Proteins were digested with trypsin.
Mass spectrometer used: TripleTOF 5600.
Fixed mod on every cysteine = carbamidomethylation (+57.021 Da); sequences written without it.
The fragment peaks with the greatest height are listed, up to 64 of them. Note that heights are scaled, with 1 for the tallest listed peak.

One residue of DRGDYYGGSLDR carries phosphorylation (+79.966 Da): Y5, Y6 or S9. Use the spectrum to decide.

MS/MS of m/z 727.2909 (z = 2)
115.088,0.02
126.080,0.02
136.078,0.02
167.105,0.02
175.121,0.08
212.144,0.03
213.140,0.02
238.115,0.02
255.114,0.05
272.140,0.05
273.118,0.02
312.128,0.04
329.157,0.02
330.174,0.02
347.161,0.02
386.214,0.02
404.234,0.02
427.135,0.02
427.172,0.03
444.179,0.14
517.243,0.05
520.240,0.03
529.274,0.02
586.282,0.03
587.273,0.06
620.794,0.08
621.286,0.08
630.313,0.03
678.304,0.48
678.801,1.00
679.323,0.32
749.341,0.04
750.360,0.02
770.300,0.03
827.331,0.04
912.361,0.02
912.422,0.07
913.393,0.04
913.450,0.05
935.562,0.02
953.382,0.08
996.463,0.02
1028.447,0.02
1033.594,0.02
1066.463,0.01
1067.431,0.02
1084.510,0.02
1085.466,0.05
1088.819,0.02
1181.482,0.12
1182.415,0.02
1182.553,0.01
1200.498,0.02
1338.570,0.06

Answer: S9 (DRGDYYGGS[+79.9663]LDR). b6 at 770.300 and b7 at 827.331 will fit S9 but will not fit Y6. Take b6 at 770.300 and b7 at 827.331: this evidence fits S9 and not Y5.

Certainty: secure
Peak identities:
y1: 175.121
y11: 1338.570
b2: 272.140
b3: 329.157
b4: 444.179
b6: 770.300
b7: 827.331
y2-NH3: 273.118
y5-H3PO4: 529.274
y8-H3PO4: 912.422
y11-H3PO4^2: 620.794
b2-NH3: 255.114
b3-NH3: 312.128
b9-H3PO4: 953.382
b10-H3PO4: 1066.463
b11-H3PO4: 1181.482
p-H3PO4^2: 678.304
imm. Y: 136.078